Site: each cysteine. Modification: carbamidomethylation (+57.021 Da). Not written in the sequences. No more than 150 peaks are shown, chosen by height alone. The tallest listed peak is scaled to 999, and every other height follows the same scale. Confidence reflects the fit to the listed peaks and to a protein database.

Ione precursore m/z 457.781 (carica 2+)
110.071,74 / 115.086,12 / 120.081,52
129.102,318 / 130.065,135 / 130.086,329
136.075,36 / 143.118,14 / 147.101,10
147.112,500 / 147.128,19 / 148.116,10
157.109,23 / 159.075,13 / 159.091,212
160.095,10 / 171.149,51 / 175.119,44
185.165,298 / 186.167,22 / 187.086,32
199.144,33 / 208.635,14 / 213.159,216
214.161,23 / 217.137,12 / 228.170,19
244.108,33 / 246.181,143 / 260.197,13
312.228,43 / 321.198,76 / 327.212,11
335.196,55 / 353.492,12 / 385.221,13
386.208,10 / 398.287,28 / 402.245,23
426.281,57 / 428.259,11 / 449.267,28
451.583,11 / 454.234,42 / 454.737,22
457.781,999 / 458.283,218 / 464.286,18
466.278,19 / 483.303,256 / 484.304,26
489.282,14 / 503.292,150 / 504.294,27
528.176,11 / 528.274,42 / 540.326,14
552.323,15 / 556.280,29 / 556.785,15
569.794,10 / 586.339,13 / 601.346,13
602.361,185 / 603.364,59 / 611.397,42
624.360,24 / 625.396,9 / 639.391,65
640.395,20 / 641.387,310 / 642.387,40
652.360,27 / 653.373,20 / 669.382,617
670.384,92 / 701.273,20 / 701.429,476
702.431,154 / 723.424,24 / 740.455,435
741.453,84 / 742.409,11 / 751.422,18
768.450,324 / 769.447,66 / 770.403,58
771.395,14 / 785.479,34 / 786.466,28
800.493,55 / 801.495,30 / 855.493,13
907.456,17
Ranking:
#1 RGLVGWVK - firm
Bond coverage: 6 of 7
Protein: Acylphosphatase-2 (Acyp2, P56375)
Precursor neutral mass: 913.547 Da
Fragment ions: parent^2 457.781; b6 669.382; y1 147.112; y6 701.429; a7 740.455; y1-NH3 130.086; b7 768.450; y1-H2O 129.102; a6 641.387; internal LV-CO 185.165; b5 483.303; parent^2 13C 458.283; internal LV 213.159; imm(W) 159.091; y6 13C 702.431; y2 246.181; b6 13C 670.384; a7 13C 741.453; b7 13C 769.447; b4 426.281; b6^2 335.196; a6 13C 642.387; internal GW 244.108; parent-NH3^2 449.267; a4 398.287; b6-NH3 652.360; b5 13C 484.304; internal LV 13C 214.161; internal LV-CO 13C 186.167; b5-NH3 466.278; y2-H2O 228.170; b7-NH3 751.422; y4 489.282; b3 327.212; imm(W) 13C 160.095; y1 13C 148.116
Looks chimeric with: IREEIEHFGIK [z=3] - y2 260.197; y4 464.286; b4 528.274; y5 601.346; b6 770.403; b7 907.456

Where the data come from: Species listed for the study: Homo sapiens and Mus musculus. Sample conditions: strain: C57BL/6; material: cerebellum; genotype: wild type; extract: whole tissue lysate (8 M urea); method: Orbitrap Exploris 480. Protease used: trypsin. Ion dissociation was performed by HCD.